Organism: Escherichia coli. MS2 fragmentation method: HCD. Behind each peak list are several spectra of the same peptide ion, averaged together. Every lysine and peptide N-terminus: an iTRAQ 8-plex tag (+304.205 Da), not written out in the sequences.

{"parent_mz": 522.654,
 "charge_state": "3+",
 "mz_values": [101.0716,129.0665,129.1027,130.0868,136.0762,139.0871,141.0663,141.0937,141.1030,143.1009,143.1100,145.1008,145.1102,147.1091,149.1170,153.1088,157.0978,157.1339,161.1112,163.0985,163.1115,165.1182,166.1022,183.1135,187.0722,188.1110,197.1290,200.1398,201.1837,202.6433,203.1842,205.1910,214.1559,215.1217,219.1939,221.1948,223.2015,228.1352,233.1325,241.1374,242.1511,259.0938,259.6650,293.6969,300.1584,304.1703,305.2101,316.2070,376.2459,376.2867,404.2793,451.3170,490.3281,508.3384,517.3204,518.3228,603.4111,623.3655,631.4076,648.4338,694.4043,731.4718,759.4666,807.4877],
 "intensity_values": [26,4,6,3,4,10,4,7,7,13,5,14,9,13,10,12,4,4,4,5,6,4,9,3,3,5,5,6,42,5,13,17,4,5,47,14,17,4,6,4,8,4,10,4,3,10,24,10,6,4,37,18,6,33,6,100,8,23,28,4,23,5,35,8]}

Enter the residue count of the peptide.
9 residues long.

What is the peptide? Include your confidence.
VNIQIADGK - 0.99

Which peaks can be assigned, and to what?
101.07 -> Q immonium | 187.07 -> int(AD) | 200.14 -> int(NI-CO) | 214.16 -> int(IQ-CO) | 228.14 -> int(NI) | 242.15 -> int(IQ) | 300.16 -> int(IAD) | 305.21 -> tag ion | 376.29 -> a(1) | 404.28 -> b(1) | 451.32 -> y(1) | 490.33 -> a(2) | 508.34 -> y(2) | 518.32 -> b(2) | 603.41 -> a(3) | 623.37 -> y(3) | 631.41 -> b(3) | 694.40 -> y(4) | 731.47 -> a(4) | 759.47 -> b(4) | 807.49 -> y(5)

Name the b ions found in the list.
b1, b2, b3 and b4.

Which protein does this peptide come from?
Potassium binding protein Kbp (kbp, P0ADE6), residues 46 to 54.

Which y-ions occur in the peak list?
y1, y2, y3, y4 and y5.

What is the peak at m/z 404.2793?
m/z 404.2793 is labelled b(1), which refers to the first residue (V), charge 1+.